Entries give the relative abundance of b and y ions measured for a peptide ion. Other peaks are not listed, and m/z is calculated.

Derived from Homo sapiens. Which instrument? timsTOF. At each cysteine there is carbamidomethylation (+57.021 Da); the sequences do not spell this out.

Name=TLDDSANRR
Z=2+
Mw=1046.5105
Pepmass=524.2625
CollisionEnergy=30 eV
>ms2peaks
330.166	54.0% b3
445.193	42.6% b4
445.263	32.4% y3
516.300	100.0% y4
603.332	56.8% y5
718.359	51.7% y6
833.386	27.3% y7
873.406	53.4% b8
946.470	26.1% y8

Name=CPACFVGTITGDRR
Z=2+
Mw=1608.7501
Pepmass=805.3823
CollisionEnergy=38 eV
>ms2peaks
329.128	100.0% b3
331.220	78.2% y2
489.158	78.2% b4
503.268	60.0% y4
735.295	64.6% b6
818.448	60.9% y7
893.364	68.2% b8
974.538	83.6% y9
1279.545	54.5% b12
1435.646	39.1% b13

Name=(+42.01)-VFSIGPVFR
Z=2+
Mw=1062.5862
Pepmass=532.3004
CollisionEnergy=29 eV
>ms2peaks
289.155	26.5% b2
322.187	67.5% y2
376.187	85.4% b3
518.309	42.7% y4
575.330	86.3% y5
688.414	51.3% y6
775.446	100.0% y7
922.515	41.9% y8

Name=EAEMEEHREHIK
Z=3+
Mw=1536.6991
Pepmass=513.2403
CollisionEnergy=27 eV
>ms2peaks
260.197	14.7% y2
397.256	9.4% y3
410.233	48.6% y6^2+
474.754	49.8% y7^2+
539.275	100.0% y8^2+
604.796	83.0% y9^2+
639.762	20.8% b10^2+
669.317	83.6% y10^2+
682.399	6.8% y5
696.304	24.4% b11^2+
704.836	16.7% y11^2+
819.458	14.7% y6